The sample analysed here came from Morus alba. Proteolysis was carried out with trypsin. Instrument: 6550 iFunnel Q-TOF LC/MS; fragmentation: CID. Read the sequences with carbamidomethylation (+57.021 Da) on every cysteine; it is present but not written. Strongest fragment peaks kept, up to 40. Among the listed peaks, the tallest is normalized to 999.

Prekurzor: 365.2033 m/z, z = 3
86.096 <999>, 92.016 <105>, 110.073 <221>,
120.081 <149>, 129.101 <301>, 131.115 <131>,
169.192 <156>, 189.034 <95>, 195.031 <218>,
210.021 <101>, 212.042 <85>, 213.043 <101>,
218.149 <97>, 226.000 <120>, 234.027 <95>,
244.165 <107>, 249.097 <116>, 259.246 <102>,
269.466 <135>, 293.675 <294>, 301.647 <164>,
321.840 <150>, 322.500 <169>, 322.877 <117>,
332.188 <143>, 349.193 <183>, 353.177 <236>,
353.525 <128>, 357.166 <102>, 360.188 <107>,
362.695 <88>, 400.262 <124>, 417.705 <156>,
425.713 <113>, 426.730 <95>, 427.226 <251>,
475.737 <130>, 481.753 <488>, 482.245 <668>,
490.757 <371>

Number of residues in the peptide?
8 amino acid residues.

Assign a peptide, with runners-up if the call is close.
* IQHEWRPK | probable

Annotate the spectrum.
{"86.096": "L/I immonium", "110.073": "H immonium", "129.101": "y1-H2O", "244.165": "y2", "293.675": "y4(2+)", "349.193": "y5-H2O(2+)", "400.262": "y3", "425.713": "b6(2+)", "426.730": "y6(2+)", "481.753": "y7-H2O(2+)", "482.245": "y7-NH3(2+)", "490.757": "y7(2+)"}

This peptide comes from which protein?
Mitochondrial outer membrane protein porin of 34 kDa (L484_001516, W9QZM5, Morus notabilis), residues 241 to 248 (not unique: other genes encoding it, 1).